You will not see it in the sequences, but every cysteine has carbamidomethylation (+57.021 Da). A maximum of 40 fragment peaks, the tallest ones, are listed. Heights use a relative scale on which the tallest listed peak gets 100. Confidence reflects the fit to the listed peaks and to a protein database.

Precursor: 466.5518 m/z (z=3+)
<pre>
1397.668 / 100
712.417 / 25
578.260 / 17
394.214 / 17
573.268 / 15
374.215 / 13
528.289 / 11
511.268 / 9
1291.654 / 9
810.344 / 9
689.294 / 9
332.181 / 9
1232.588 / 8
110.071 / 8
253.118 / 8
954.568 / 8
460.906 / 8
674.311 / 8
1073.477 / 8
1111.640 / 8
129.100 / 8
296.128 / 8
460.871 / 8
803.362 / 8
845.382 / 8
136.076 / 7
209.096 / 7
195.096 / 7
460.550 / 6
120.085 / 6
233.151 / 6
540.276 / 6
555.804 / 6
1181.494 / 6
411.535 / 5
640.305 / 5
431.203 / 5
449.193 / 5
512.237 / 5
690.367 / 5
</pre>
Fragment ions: {"110.071": "imm. H", "136.076": "imm. Y", "253.118": "y2", "460.550": "prec-H2O^3+", "460.871": "prec-NH3^3+", "511.268": "b4-NH3", "528.289": "b4", "573.268": "b9^2+", "578.260": "y5", "689.294": "y6-H2O", "803.362": "b6-NH3", "1232.588": "b10"}
Putative peptide: KRENYQ(deam)STHSF
Confidence: 0.55
Close rivals: KREN(deam)YQSTHSF, 0.15; anything else, 0.30

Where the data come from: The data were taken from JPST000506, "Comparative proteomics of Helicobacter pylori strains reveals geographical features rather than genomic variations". Sample conditions: organism: Helicobacter pylori. Proteins were digested with trypsin.